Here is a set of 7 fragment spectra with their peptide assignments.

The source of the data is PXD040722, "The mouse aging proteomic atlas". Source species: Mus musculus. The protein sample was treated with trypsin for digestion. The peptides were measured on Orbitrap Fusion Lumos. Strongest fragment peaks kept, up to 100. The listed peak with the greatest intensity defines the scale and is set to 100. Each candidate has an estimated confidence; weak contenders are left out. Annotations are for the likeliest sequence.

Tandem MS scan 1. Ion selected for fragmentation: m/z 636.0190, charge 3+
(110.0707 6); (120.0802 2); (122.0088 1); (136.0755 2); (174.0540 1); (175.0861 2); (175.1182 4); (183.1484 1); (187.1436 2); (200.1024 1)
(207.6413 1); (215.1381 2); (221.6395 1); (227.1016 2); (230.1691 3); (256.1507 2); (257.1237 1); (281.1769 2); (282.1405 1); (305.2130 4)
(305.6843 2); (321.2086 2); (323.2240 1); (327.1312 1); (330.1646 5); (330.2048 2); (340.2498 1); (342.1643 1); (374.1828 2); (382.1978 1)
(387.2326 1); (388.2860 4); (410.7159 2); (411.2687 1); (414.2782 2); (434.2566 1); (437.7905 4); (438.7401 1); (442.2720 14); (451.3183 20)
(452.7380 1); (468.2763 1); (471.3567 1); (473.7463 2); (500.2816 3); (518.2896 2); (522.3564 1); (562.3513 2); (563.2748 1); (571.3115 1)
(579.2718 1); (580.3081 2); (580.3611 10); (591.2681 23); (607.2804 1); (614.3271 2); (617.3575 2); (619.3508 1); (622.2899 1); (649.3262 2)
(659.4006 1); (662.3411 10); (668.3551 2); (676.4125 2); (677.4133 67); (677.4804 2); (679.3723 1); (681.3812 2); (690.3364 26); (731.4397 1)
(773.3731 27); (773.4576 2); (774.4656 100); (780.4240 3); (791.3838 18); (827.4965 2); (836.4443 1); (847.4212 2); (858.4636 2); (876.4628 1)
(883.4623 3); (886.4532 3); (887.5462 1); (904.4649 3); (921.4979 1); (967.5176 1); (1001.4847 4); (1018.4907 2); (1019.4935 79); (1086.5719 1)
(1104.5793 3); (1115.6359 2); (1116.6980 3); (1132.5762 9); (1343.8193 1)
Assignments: [(451.32, "y1 +K[+304.2071]"), (580.36, "y2 +E"), (677.41, "y3 +P"), (774.47, "y4 +P"), (887.55, "y5 +L"), (442.27, "b1 +[+304.2071]-H"), (221.64, "b1++"), (591.27, "b2 +C[+45.9877]"), (690.34, "b3 +V"), (791.38, "b4 +T"), (904.46, "b5 +L"), (452.74, "b5++"), (1019.49, "b6 +D"), (1132.58, "b7 +L"), (562.35, "y2-H2O"), (659.40, "y3-H2O"), (330.20, "y3-H2O++"), (773.37, "b4-H2O"), (886.45, "b5-H2O"), (1001.48, "b6-H2O"), (414.28, "a1"), (563.27, "a2"), (662.34, "a3"), (1104.58, "a7"), (187.14, "internal TL-CO"), (215.14, "internal TL"), (227.10, "internal PE"), (330.16, "internal TLD"), (110.07, "H immonium"), (305.21, "tag ion")]
Suggested sequence: [+304.2071]-HC[+45.9877]VTLDLPPEK[+304.2071], probability 90%

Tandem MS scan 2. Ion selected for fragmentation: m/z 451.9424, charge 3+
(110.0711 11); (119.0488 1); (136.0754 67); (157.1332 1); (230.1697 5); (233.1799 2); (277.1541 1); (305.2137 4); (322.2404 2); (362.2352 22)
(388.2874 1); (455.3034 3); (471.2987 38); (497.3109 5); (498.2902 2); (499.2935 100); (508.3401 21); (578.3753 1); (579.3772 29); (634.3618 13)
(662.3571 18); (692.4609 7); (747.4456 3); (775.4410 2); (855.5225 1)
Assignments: [(508.34, "y2 +GK(tmtpro)"), (579.38, "y3 +A"), (692.46, "y4 +L"), (855.52, "y5 +Y"), (362.24, "b1 +(tmtpro)-G"), (499.29, "b2 +H"), (662.36, "b3 +Y"), (775.44, "b4 +L"), (471.30, "a2"), (634.36, "a3"), (747.45, "a4"), (277.15, "internal YL"), (110.07, "H immonium"), (136.08, "Y immonium"), (305.21, "tag ion")]
Suggested sequence: (tmtpro)-GHYLAGK(tmtpro), probability 99%
Theoretical neutral mass: 1352.8062 Da
Precursor mass error: -0.6 ppm
Explained intensity: 94%
Order not fixed by the main ion series: G6-K7

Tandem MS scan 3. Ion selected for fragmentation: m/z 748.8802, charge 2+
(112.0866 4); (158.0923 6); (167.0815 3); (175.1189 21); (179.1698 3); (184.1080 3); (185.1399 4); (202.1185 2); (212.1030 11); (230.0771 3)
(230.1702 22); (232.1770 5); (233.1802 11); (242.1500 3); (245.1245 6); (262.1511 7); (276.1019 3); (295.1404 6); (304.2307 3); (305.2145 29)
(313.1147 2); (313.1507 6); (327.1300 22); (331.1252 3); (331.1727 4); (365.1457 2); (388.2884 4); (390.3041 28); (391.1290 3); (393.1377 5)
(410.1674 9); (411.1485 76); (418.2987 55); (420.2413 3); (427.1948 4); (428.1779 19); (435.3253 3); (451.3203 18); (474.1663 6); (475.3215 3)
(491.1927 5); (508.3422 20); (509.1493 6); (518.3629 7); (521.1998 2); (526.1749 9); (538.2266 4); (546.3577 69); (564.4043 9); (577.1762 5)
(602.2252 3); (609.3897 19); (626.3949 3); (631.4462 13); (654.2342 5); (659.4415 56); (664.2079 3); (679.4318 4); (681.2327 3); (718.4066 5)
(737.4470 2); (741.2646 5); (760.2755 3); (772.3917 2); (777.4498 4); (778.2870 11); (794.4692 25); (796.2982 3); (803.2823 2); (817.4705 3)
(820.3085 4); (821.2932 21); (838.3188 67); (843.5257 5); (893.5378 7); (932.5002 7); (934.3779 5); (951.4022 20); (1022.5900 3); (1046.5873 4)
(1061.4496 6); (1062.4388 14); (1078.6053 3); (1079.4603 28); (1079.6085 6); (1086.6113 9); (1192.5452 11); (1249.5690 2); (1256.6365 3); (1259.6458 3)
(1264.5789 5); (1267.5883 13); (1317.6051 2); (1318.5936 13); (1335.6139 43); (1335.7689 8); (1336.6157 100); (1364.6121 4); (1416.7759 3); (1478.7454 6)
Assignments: [(175.12, "y1 +R"), (262.15, "y2 +S"), (411.15, "y3 +C[+45.9877]"), (526.17, "y4 +D"), (654.23, "y5 +Q"), (741.26, "y6 +S"), (838.32, "y7 +P"), (951.40, "y8 +L"), (1079.46, "y9 +Q"), (418.30, "b1 +[+304.2071]-L"), (546.36, "b2 +Q"), (659.44, "b3 +L"), (843.53, "b5 +PS"), (1086.61, "b7 +QD"), (158.09, "y1-NH3"), (245.12, "y2-NH3"), (393.14, "y3-H2O"), (509.15, "y4-NH3"), (820.31, "y7-H2O"), (821.29, "y7-NH3"), (934.38, "y8-NH3"), (1061.45, "y9-H2O"), (1062.44, "y9-NH3"), (390.30, "a1"), (518.36, "a2"), (631.45, "a3"), (242.15, "internal QL"), (295.14, "internal PSQ-H2O"), (313.11, "internal SQD-H2O"), (313.15, "internal PSQ"), (331.13, "internal SQD"), (428.18, "internal PSQD"), (577.18, "internal PSQDC[+45.9877]"), (664.21, "internal PSQDC[+45.9877]S"), (112.09, "R-NH3 immonium"), (305.21, "tag ion")]
Suggested sequence: [+304.2071]-LQLPSQDC[+45.9877]SR, probability 90%

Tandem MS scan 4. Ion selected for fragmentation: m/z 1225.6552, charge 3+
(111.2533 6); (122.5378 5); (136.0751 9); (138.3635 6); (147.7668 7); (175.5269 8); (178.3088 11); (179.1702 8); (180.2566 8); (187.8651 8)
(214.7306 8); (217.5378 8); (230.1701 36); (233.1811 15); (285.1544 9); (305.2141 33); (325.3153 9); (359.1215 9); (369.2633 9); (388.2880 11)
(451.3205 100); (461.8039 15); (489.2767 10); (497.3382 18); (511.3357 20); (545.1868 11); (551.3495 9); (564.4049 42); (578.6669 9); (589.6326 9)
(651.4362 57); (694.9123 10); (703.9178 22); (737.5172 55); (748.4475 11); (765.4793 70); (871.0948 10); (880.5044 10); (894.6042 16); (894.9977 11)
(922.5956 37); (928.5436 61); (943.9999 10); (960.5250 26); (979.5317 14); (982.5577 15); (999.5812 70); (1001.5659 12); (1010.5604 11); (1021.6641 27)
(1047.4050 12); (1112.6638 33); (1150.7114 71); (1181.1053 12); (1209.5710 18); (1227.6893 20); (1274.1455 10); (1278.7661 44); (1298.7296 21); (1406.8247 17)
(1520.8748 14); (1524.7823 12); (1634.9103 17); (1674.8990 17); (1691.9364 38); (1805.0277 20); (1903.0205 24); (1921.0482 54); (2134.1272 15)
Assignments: [(451.32, "y1 +K(tmtpro)"), (564.40, "y2 +L"), (651.44, "y3 +S"), (765.48, "y4 +N"), (928.54, "y5 +Y"), (999.58, "y6 +A"), (1112.66, "y7 +I"), (1227.69, "y8 +D"), (1298.73, "y9 +A"), (737.52, "b1 +(tmtpro)-K(tmtpro)"), (369.26, "b1++"), (922.60, "b3 +GQ"), (461.80, "b3++"), (1021.66, "b4 +V"), (511.34, "b4++"), (1150.71, "b5 +E"), (1278.77, "b6 +Q"), (1406.82, "b7 +Q"), (703.92, "b7++"), (1520.87, "b8 +N"), (1634.91, "b9 +N"), (1691.94, "b10 +G"), (1805.03, "b11 +L"), (960.53, "b12++ +D"), (2134.13, "b14 +VD"), (748.45, "y4-NH3"), (982.56, "y6-NH3"), (1524.78, "y11-NH3"), (694.91, "b7-H2O++"), (1674.90, "b10-NH3"), (1903.02, "b12-NH3"), (894.60, "a3"), (285.15, "internal GQV"), (359.12, "internal DQD"), (136.08, "Y immonium"), (305.21, "tag ion")]
Suggested sequence: (tmtpro)-K(tmtpro)GQVEQQNNGLDVDQDADIAYNSLK(tmtpro), probability 99%
Theoretical neutral mass: 3673.9369 Da
Precursor mass error: +1.9 ppm
Explained intensity: 73%
Order not fixed by the main ion series: G2-Q3, V13-D14, Q15-D16

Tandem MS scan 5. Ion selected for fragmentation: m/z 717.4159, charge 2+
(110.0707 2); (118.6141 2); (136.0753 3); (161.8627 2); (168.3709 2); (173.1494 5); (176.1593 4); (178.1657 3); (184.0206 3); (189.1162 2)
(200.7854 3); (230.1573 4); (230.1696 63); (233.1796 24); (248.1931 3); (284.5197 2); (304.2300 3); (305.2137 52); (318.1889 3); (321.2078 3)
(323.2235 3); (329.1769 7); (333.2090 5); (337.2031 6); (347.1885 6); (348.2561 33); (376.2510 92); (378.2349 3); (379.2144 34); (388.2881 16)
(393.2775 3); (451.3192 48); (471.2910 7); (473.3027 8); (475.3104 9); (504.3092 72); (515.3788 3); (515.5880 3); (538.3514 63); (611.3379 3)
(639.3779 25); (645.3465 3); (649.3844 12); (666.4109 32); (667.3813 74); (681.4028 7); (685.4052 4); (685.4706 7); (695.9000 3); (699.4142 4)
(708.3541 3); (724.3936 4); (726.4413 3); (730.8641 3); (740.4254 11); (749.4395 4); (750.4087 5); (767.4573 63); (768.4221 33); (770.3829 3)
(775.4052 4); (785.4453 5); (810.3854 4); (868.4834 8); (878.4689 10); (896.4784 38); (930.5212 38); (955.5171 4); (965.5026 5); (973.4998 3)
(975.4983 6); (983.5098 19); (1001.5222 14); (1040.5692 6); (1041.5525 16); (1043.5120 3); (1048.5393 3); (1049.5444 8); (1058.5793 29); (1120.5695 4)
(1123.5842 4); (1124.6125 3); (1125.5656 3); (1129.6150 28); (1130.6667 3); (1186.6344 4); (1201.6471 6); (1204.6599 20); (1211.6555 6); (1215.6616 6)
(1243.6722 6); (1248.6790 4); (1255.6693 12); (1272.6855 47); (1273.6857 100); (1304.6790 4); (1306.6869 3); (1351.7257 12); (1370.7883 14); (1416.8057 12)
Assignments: [(451.32, "y1 +K(tmtpro)"), (538.35, "y2 +S"), (666.41, "y3 +Q"), (767.46, "y4 +T"), (930.52, "y5 +Y"), (1058.58, "y6 +Q"), (376.25, "b1 +(tmtpro)-A"), (504.31, "b2 +Q"), (768.42, "b4 +YT"), (896.48, "b5 +Q"), (983.51, "b6 +S"), (649.38, "y3-NH3"), (749.44, "y4-H2O"), (1040.57, "y6-H2O"), (1041.55, "y6-NH3"), (750.41, "b4-H2O"), (878.47, "b5-H2O"), (965.50, "b6-H2O"), (348.26, "a1"), (639.38, "a3"), (740.43, "a4"), (868.48, "a5"), (955.52, "a6"), (136.08, "Y immonium"), (305.21, "tag ion")]
Suggested sequence: (tmtpro)-AQYTQSK(tmtpro), probability 99%
Theoretical neutral mass: 1432.8171 Da
Precursor mass error: +0.1 ppm
Explained intensity: 50%
Order not fixed by the main ion series: none

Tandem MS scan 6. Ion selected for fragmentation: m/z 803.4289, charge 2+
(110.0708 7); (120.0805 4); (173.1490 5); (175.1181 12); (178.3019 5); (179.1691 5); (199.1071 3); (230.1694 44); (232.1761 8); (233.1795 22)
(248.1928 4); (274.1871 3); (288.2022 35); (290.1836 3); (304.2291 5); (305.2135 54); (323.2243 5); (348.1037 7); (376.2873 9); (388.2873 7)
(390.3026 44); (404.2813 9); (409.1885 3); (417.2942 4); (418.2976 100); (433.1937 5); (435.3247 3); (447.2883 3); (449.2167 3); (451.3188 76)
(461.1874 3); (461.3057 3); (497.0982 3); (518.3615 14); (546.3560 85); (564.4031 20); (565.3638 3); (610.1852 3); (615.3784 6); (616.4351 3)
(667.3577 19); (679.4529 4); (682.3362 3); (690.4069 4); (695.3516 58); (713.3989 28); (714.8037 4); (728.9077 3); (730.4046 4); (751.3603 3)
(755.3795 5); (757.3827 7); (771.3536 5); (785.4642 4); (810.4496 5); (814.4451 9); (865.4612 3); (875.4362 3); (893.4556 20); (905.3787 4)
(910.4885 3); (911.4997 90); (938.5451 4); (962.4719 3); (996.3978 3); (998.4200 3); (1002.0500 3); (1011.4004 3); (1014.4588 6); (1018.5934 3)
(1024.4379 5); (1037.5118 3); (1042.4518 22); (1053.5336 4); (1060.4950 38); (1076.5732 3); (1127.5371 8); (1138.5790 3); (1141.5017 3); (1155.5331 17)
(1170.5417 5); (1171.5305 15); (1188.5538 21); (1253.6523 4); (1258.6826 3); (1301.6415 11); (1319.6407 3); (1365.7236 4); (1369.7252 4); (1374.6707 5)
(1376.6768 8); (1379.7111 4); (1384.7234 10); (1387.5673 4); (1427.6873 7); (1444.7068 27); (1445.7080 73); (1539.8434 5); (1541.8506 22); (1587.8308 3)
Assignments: [(451.32, "y1 +K[+304.2071]"), (564.40, "y2 +I"), (713.40, "y3 +C[+45.9877]"), (814.45, "y4 +T"), (911.50, "y5 +P"), (1060.50, "y6 +C[+45.9877]"), (1188.55, "y7 +Q"), (418.30, "b1 +[+304.2071]-L"), (546.36, "b2 +Q"), (695.35, "b3 +C[+45.9877]"), (893.46, "b5 +PT"), (1042.45, "b6 +C[+45.9877]"), (1155.53, "b7 +I"), (1170.54, "y7-H2O"), (1171.53, "y7-NH3"), (875.44, "b5-H2O"), (1024.44, "b6-H2O"), (390.30, "a1"), (518.36, "a2"), (667.36, "a3"), (865.46, "a5"), (1014.46, "a6"), (1127.54, "a7"), (199.11, "internal PT"), (348.10, "internal C[+45.9877]PT"), (461.19, "internal PTC[+45.9877]I"), (497.10, "internal C[+45.9877]PTC[+45.9877]"), (305.21, "tag ion")]
Suggested sequence: [+304.2071]-LQC[+45.9877]PTC[+45.9877]IK[+304.2071], probability 90%

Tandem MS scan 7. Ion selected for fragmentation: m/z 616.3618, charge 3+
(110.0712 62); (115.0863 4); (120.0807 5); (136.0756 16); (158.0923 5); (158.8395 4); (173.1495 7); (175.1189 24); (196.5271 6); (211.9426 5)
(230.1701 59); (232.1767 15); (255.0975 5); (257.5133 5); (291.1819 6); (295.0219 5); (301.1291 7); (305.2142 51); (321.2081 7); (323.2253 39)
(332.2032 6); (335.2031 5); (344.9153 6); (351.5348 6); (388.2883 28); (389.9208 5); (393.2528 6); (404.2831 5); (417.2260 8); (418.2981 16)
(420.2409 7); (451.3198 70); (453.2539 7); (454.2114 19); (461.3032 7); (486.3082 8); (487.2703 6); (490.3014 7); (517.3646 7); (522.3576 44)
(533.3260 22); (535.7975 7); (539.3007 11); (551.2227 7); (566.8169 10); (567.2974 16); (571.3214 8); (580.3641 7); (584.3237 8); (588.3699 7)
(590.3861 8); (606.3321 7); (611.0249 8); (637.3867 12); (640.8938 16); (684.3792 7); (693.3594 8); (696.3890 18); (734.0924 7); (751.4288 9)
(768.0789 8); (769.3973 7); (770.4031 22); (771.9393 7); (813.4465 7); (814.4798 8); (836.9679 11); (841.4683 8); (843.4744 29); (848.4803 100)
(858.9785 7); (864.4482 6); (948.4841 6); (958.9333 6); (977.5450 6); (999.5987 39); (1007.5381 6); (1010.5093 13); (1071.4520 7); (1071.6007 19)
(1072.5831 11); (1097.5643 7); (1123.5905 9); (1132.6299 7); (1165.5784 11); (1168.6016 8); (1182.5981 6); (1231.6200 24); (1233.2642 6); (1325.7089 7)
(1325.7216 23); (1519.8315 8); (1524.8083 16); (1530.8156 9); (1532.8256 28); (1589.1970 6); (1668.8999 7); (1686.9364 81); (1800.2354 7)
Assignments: [(451.32, "y1 +K[+304.2071]"), (522.36, "y2 +A"), (637.39, "y3 +D"), (751.43, "y4 +N"), (848.48, "y5 +P"), (640.89, "y6++ +K[+304.2071]"), (454.21, "b1 +[+304.2071]-C[+45.9877]"), (567.30, "b2 +I"), (999.60, "b3 +K[+304.2071]"), (1325.72, "b6 +PND"), (539.30, "a2"), (305.21, "tag ion")]
Suggested sequence: [+304.2071]-C[+45.9877]IK[+304.2071]PNDAK[+304.2071], probability 90%